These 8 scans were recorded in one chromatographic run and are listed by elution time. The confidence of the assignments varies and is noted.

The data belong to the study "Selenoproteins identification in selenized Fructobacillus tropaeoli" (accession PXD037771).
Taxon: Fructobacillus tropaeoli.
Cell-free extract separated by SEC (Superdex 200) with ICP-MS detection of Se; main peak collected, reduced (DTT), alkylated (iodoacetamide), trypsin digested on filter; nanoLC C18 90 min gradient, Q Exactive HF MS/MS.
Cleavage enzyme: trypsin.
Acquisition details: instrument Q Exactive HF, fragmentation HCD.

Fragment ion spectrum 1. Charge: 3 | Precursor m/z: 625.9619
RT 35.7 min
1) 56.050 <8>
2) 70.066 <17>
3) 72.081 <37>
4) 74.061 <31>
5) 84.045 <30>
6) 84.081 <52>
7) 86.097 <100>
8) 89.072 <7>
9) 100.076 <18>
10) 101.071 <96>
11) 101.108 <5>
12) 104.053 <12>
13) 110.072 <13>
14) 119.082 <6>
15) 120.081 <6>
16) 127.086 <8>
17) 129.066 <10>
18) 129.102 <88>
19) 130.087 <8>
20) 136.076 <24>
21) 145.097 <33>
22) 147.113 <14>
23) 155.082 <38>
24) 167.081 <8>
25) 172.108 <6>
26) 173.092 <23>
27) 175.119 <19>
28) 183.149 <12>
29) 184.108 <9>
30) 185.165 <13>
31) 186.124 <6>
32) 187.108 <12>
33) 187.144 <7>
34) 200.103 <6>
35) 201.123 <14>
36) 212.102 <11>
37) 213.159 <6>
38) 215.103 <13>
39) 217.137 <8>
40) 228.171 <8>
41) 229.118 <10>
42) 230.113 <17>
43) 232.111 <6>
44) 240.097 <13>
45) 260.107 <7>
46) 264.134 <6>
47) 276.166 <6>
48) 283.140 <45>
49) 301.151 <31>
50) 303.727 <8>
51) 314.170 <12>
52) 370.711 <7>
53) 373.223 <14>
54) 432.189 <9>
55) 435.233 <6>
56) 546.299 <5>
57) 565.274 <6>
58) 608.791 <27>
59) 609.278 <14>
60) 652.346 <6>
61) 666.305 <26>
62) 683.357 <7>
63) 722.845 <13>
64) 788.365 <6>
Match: ATQMLDSMEENPRPTR [secure, 99%]
Mods: none | Precursor mass error: +1.3 ppm | Matched intensity: 52% | Neutral mass: 1874.864 Da
Ions assigned: y1+ +R (175.12), y2+ +T (276.17), y3+ +P (373.22), y6++ +NPR (370.71), y7++ +E (435.23), y9++ +ME (565.27), y10++ +S (608.79), y11++ +D (666.31), y12++ +L (722.85), y13++ +M (788.37), b2+ +AT (173.09), b3+ +Q (301.15), b4+ +M (432.19), b2-H2O+ (155.08), b3-H2O+ (283.14), a2+ (145.10), imm. P (70.07), imm. T (74.06), imm. E-H2O (84.05), imm. L/I (86.10), imm. Q (101.07), imm. M (104.05)

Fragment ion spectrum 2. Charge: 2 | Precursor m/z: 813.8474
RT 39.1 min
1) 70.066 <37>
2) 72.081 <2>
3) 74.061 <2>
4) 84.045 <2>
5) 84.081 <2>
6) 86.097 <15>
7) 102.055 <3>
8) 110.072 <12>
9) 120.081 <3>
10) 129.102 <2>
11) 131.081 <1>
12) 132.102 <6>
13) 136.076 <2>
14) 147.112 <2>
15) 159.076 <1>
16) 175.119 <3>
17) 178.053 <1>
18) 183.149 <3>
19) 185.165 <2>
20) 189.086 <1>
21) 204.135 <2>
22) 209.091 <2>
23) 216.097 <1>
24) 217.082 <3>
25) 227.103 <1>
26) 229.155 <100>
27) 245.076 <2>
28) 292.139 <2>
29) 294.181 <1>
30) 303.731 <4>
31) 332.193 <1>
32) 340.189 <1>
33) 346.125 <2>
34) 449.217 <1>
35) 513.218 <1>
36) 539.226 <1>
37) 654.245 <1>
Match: SAENHDNDGLTDEPI [uncertain, 60%]
Neutral mass: 1625.680 Da
Ions assigned: y1+ +I (132.10), y2+ +P (229.16), b2+ +SA (159.08), b5+ +ENH (539.23), b6+ +D (654.25), y3-H2O+ (340.19), a2+ (131.08), internal TD-CO (189.09), internal EP-H2O (209.09), internal TD (217.08), internal EP (227.10), internal DE (245.08), internal TDE (346.13), imm. P (70.07), imm. T (74.06), imm. E-H2O (84.05), imm. L/I (86.10), imm. E (102.06), imm. H (110.07)

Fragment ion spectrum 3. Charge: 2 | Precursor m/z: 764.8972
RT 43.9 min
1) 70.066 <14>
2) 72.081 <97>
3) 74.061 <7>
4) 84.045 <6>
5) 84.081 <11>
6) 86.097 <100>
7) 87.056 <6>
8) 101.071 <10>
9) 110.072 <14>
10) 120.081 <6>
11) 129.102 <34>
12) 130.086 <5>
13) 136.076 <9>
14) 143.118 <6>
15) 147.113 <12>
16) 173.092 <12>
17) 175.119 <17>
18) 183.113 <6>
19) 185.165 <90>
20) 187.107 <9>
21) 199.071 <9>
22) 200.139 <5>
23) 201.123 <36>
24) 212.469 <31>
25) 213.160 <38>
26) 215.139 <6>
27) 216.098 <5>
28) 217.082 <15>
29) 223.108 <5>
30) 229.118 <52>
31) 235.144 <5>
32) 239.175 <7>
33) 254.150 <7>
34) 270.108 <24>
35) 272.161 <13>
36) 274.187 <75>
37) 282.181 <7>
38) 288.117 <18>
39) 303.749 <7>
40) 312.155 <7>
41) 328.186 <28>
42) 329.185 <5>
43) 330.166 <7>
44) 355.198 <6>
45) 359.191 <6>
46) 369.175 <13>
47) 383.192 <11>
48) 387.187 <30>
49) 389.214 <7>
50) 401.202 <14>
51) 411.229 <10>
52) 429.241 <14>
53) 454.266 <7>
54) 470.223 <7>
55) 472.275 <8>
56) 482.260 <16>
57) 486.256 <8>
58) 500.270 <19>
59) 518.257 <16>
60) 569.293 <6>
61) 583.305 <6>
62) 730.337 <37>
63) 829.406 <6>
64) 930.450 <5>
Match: VIDTAVTVPDEDVR [secure, 99%]
Mods: none | Precursor mass error: +1.2 ppm | Matched intensity: 74% | Neutral mass: 1527.780 Da
Ions assigned: y1+ +R (175.12), y2+ +V (274.19), y3+ +D (389.21), y4+ +E (518.26), y6+ +PD (730.34), y7+ +V (829.41), y8+ +T (930.45), b2+ +VI (213.16), b3+ +D (328.19), b5+ +TA (500.27), b5-H2O+ (482.26), a2+ (185.17), a5+ (472.28), internal TA (173.09), internal VT-H2O (183.11), internal DT-H2O (199.07), internal VT (201.12), internal DT (217.08), internal ID (229.12), internal TAV-H2O (254.15), internal DTA-H2O (270.11), internal TAV (272.16), internal DTA (288.12), internal VPD (312.16), internal IDT (330.17), internal DTAV (387.19), internal IDTA (401.20), imm. P (70.07), imm. V (72.08), imm. T (74.06), imm. E-H2O (84.05), imm. L/I (86.10)

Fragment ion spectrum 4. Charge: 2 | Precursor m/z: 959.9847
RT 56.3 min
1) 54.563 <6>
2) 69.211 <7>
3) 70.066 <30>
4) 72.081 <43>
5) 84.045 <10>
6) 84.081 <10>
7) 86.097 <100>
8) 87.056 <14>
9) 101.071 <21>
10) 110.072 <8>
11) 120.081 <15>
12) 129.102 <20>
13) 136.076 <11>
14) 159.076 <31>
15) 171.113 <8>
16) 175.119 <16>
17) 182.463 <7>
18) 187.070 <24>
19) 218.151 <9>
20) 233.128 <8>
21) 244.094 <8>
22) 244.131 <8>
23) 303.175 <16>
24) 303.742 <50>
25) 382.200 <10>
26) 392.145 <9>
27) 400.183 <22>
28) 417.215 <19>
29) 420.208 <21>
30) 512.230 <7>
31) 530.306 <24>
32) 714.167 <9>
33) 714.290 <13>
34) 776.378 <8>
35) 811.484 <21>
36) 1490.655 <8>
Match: LGNDQTFQAMPAILNQR with an M+2 precursor [favoured, 65%]; else LGNDQ(deam)TFQAMPAILNQR with an M+1 precursor [outside chance, 10%]; else LGNDQTFQ(deam)AMPAILNQR with an M+1 precursor [outside chance, 5%]
Deamidation and a 13C precursor both add about 1 Da.
Neutral mass: 1917.955 Da (M+2 peak)
Ions assigned, taking the likeliest candidate: y1+ +R (175.12), y2+ +Q (303.18), y3+ +N (417.22), y4+ +L (530.31), y7+ +PAI (811.48), b2+ +LG (171.11), b4+ +ND (400.18), internal DQ (244.09), imm. P (70.07), imm. Q-NH3 (84.05), imm. L/I (86.10), imm. N (87.06), imm. Q (101.07), imm. F (120.08)

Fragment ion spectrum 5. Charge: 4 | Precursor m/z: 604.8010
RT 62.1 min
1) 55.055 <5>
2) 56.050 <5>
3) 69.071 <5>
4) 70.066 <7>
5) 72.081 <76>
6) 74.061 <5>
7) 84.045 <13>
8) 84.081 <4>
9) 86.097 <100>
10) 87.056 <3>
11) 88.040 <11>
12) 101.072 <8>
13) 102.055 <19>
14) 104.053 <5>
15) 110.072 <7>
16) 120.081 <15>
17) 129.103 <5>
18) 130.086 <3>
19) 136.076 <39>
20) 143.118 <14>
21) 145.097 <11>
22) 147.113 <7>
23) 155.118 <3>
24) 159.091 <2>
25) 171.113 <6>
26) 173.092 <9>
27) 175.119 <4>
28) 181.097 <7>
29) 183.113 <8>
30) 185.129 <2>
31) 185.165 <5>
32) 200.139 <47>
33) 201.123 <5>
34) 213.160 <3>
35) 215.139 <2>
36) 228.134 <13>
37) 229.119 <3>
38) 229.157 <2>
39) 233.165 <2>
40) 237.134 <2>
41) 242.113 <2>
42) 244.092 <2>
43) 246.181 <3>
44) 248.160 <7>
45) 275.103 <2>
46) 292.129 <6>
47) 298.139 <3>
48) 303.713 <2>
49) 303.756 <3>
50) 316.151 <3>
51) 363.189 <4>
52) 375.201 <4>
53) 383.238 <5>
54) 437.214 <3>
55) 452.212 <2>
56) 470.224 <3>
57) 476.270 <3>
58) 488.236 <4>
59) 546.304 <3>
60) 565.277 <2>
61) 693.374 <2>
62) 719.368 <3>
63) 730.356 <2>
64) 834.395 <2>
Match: TALSDIEVIYQDDEGAFYHVK with an M+3 precursor [favoured, 80%]
Neutral mass: 2415.175 Da (M+3 peak)
Ions assigned: y1+ +K (147.11), y1++ (74.06), y2+ +V (246.18), y3+ +H (383.24), y4+ +Y (546.30), y5+ +F (693.37), b2+ +TA (173.09), b5+ +LSD (488.24), b7+ +IE (730.36), y1-H2O+ (129.10), y1-NH3+ (130.09), y2-NH3+ (229.16), b5-H2O+ (470.22), a2+ (145.10), internal LS-H2O (183.11), internal AL (185.13), internal VI-CO (185.17), internal LS (201.12), internal VI (213.16), internal DI (229.12), internal HV (237.13), internal QD (244.09), internal YQ (292.13), internal LSD-H2O (298.14), internal LSD (316.15), imm. V (72.08), imm. E-H2O (84.05), imm. K-NH3 (84.08), imm. L/I (86.10), imm. D (88.04), imm. Q (101.07), imm. E (102.06), imm. H (110.07), imm. F (120.08), imm. Y (136.08)

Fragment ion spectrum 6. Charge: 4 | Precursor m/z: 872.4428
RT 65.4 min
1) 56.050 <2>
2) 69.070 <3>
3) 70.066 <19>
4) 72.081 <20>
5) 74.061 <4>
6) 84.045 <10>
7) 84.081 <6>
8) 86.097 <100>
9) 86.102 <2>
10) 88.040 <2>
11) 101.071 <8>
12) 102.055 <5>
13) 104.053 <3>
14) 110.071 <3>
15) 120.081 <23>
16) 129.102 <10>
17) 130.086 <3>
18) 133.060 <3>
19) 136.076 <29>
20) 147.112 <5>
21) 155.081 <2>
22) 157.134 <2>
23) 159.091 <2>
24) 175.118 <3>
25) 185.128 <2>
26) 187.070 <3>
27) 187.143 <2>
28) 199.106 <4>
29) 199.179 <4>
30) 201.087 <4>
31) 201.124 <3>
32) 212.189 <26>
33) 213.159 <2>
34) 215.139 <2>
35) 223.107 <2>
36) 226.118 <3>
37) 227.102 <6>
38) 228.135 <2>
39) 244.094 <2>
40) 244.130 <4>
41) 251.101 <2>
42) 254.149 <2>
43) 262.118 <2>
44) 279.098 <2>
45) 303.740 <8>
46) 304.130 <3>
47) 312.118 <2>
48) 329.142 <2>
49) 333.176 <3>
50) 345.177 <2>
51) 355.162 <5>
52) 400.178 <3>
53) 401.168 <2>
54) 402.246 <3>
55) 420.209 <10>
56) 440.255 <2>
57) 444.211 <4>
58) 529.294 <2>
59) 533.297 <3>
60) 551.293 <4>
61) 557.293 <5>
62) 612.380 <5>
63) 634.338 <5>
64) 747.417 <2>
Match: VFQHTAAYDALIASYLTDKEFPEQLTISGEK with an M+1 precursor [uncertain, 60%]
Neutral mass: 3485.742 Da (M+1 peak)
Ions assigned: y1+ +K (147.11), y1++ (74.06), y3+ +GE (333.18), y4+ +S (420.21), y5+ +I (533.30), y6+ +T (634.34), y7+ +L (747.42), y10++ +PEQ (551.29), y1-H2O+ (129.10), y1-NH3+ (130.09), internal AL-CO (157.13), internal AL (185.13), internal DA (187.07), internal LT-CO (187.14), internal PE-CO (199.11), internal IS (201.12), internal LT (215.14), internal SY-CO (223.11), internal PE (227.10), internal DK (244.13), internal SY (251.10), internal YD (279.10), internal TDK (345.18), internal PEQ (355.16), imm. P (70.07), imm. V (72.08), imm. E-H2O (84.05), imm. K-NH3 (84.08), imm. L/I (86.10), imm. D (88.04), imm. Q (101.07), imm. E (102.06), imm. H (110.07), imm. F (120.08), imm. Y (136.08)

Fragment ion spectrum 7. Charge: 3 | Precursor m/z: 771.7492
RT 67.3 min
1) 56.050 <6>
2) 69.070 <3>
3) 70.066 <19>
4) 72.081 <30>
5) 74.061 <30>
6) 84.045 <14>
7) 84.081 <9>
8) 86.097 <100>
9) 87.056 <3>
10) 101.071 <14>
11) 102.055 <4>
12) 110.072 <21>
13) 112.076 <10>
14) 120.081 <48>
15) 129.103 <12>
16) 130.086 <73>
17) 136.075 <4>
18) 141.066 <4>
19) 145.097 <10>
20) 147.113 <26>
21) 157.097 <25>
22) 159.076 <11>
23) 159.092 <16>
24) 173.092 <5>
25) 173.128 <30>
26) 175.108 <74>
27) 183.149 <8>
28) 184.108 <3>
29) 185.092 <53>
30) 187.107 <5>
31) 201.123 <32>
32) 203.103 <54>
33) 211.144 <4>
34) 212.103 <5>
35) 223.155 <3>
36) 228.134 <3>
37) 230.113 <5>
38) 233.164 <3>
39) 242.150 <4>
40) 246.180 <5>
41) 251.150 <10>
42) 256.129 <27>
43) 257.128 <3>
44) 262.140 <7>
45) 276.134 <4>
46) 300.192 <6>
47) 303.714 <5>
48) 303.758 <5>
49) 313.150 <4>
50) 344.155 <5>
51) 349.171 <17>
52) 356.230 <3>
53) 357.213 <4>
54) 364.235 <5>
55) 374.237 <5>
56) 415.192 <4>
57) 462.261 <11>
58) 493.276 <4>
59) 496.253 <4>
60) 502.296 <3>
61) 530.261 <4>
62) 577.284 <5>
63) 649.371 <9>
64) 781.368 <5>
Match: TTAGTNAVLHLIEPLGFDISDK with an M+1 precursor [uncertain, 50%]
Neutral mass: 2312.226 Da (M+1 peak)
Ions assigned: y1+ +K (147.11), y1++ (74.06), y2+ +D (262.14), y3+ +S (349.17), y4+ +I (462.26), y5+ +D (577.28), y7+ +GF (781.37), y9++ +PL (496.25), b2+ +TT (203.10), y1-H2O+ (129.10), y1-NH3+ (130.09), b2-H2O+ (185.09), b3-H2O+ (256.13), b4-H2O+ (313.15), a2+ (175.11), internal GT-H2O (141.07), internal TA-CO (145.10), internal GT (159.08), internal TA (173.09), internal IS-CO (173.13), internal PL-CO (183.15), internal IS (201.12), internal PL (211.14), internal TAG-H2O (212.10), internal LH-CO (223.16), internal TAG (230.11), internal LH (251.15), internal AGTN (344.16), internal LHL (364.24), internal HLIE (493.28), internal PLGFD (530.26), imm. P (70.07), imm. V (72.08), imm. E-H2O (84.05), imm. K-NH3 (84.08), imm. L/I (86.10), imm. N (87.06), imm. E (102.06), imm. H (110.07), imm. F (120.08)

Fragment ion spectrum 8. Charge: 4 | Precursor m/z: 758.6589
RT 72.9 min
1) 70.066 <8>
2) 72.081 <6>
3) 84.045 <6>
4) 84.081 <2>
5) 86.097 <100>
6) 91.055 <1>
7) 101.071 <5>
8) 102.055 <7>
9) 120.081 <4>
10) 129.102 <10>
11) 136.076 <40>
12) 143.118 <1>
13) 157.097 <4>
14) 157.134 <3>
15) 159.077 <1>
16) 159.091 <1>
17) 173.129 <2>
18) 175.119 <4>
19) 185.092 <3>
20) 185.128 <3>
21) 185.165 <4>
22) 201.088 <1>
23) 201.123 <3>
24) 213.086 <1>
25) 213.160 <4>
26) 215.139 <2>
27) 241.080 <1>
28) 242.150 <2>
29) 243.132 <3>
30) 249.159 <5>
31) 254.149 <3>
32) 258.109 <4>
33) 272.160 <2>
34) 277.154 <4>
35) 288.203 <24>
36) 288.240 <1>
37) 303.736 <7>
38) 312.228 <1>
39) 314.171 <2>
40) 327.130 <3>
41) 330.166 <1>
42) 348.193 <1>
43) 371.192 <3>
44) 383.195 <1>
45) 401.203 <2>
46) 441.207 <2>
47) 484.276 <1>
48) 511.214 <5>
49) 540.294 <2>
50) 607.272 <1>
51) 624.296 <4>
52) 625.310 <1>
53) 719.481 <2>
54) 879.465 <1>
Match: PSPDNIQELYLASLEALGIKPLEHDIR [probable, 90%]
Mods: none | Precursor mass error: +1.3 ppm | Matched intensity: 84% | Neutral mass: 3030.606 Da
Ions assigned: y1+ +R (175.12), y2+ +I (288.20), y7+ (879.47), b2+ +PS (185.09), b5+ +PDN (511.21), b6+ +I (624.30), y6-NH3++ (383.20), b6-NH3+ (607.27), a2+ (157.10), a3+ (254.15), internal LA-CO (157.13), internal AS (159.08), internal SL-CO (173.13), internal LA (185.13), internal EA (201.09), internal SL (201.12), internal PD (213.09), internal EL-CO (215.14), internal IQ (242.15), internal EL (243.13), internal LY-CO (249.16), internal QE (258.11), internal LAS (272.16), internal LY (277.15), internal LEA (314.17), internal PDN (327.13), internal SLE (330.17), internal YLA (348.19), internal IQE (371.19), internal ASLE (401.20), internal IQEL (484.28), imm. P (70.07), imm. E-H2O (84.05), imm. K-NH3 (84.08), imm. L/I (86.10), imm. Q (101.07), imm. E (102.06), imm. Y (136.08)